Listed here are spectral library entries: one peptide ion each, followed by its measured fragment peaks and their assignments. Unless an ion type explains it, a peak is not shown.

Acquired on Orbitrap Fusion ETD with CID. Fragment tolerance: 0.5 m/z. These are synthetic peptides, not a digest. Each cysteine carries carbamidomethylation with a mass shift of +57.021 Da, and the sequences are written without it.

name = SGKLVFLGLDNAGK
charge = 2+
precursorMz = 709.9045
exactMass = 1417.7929
      m/z INTENSITY Annotation
-----------------------------
    273.3         6        b3
    368.2        13    b4-H2O
    372.2         6    y4-NH3
    386.3        27        b4
    387.2         3    b4 13C
    389.3        12        y4
    457.3         6        a5
    458.4         8      b9++
    485.3        44        b5
    486.3         8    b5 13C
    504.2        13        y5
    617.4        11        y6
    632.4        24        b6
    633.4         5    b6 13C
    638.0        15     y12++
    674.4        69        y7
    675.3        19    y7 13C
    700.8        19 precursor-H2O++
    745.4        48        b7
    746.4        15    b7 13C
    770.4         3    y8-NH3
    787.4        39        y8
    788.4        11    y8 13C
    802.5         8        b8
    915.5        22        b9
    934.5       100        y9
    935.5        35    y9 13C
   1030.6        15       b10
   1031.6         6   b10 13C
   1033.6        59       y10
   1034.6        25   y10 13C
   1146.6        32       y11
   1147.7        13   y11 13C
   1215.6         7       b12
Match probability: 0.99